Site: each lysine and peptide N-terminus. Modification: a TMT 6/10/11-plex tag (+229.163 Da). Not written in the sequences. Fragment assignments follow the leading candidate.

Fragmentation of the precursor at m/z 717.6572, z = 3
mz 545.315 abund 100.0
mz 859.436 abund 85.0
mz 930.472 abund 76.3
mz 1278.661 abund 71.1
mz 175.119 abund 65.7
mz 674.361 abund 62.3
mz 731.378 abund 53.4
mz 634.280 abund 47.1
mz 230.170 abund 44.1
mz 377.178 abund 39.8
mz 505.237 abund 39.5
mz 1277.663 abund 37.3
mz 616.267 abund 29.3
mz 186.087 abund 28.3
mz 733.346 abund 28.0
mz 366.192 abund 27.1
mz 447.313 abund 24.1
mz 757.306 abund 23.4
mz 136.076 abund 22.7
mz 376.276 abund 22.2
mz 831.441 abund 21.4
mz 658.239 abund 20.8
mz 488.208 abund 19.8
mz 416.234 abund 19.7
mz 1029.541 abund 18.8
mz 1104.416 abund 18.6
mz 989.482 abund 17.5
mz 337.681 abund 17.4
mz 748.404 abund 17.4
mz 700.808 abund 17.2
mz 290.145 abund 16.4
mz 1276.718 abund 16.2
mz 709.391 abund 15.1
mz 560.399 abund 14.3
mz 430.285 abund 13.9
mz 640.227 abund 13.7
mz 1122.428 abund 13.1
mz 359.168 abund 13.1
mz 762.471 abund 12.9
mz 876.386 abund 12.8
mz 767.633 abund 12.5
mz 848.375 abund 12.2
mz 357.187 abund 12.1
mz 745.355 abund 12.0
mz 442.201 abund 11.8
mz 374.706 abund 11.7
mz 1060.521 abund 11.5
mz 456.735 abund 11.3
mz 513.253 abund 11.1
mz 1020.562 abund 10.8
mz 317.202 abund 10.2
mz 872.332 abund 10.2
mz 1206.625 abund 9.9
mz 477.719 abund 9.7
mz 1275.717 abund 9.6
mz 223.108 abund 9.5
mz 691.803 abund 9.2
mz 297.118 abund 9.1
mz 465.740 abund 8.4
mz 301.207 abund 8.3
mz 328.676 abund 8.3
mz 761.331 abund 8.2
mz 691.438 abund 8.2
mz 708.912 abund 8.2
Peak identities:
  175.119 y1 +R
  290.145 y2 +D
  377.178 y3 +S
  505.237 y4 +Q
  634.280 y5 +E
  733.346 y6 +V
  872.332 y7 +D(al)
  1122.428 y9 +SY
  317.202 b1 +S
  430.285 b2 +L
  545.315 b3 +D
  674.361 b4 +E
  731.378 b5 +G
  859.436 b6 +Q
  930.472 b7 +A
  1029.541 b8 +V
  359.168 y3-18
  488.208 y4-17
  616.267 y5-18
  1104.416 y9-18
  831.441 a6
  186.087 internal GQ
  136.076 immonium Y
  230.170 tag ion
First choice: SLDEGQAVSYDVEQSDR + an aluminium ion in place of three protons (+23.958 Da) (site open)
Chance of being right: 90%
Other possibilities: none found
From protein: Cold-shock protein (BWR10_02770, A0A0D6UDG8)
Residues: 40-56
Observed mass: 2149.950 Da

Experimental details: The sample derives from Lacticaseibacillus rhamnosus. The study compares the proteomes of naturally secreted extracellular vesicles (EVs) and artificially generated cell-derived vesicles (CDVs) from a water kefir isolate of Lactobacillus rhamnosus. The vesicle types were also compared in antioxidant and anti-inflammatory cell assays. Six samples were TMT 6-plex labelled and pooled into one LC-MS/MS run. The sample: strain: BS-Pro-8 (KCTC 15876BP); material: bacterial vesicles (extracellular vesicles and cell-derived vesicles, pooled); method: TMT 6-plex, nano-LC C18, Orbitrap Exploris 480; tmt channels: extracellular vesicles and cell-derived vesicles. For digestion, trypsin was used. MS/MS fragmentation: HCD.